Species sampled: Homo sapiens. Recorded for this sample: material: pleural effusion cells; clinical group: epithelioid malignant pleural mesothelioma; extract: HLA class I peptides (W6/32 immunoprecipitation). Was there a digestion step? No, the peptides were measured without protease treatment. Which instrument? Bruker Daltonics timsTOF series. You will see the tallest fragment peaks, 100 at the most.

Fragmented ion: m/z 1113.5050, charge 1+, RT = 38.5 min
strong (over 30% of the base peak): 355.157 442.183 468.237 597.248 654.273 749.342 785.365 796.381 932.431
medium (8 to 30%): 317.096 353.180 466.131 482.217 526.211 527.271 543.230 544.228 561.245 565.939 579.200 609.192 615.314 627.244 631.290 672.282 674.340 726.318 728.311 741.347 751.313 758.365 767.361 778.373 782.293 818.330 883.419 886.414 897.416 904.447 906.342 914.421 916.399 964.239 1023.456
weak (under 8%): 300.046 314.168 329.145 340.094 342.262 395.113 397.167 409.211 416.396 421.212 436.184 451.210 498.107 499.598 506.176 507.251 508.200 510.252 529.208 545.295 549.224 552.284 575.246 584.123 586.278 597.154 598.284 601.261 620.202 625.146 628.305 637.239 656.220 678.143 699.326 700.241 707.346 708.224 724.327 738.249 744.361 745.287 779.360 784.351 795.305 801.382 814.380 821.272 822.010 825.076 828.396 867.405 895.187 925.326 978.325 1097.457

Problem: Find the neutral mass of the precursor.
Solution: Neutral mass = 1 × (m/z − 1.00728) = 1112.498 Da.

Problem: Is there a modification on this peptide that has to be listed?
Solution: Negative.

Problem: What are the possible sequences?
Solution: ETSPEQLFY
Chance of being right: 99%

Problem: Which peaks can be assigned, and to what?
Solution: 329.145 y2; 355.157 internal PEQ; 397.167 b4-H2O; 468.237 internal PEQL; 526.211 b5-H2O; 544.228 b5; 552.284 y4-H2O; 615.314 internal PEQLF; 654.273 b6-H2O; 672.282 b6; 699.326 y5; 767.361 b7-H2O; 778.373 y6-H2O; 779.360 y6-NH3; 785.365 b7; 796.381 y6; 883.419 y7; 904.447 a8; 914.421 b8-H2O; 932.431 b8

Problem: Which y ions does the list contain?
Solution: y2, y5, y6 and y7.

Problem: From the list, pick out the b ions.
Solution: b5, b6, b7 and b8.

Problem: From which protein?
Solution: Cell adhesion molecule DSCAML1 (DSCAML1, Q8TD84), residues 1242 to 1250.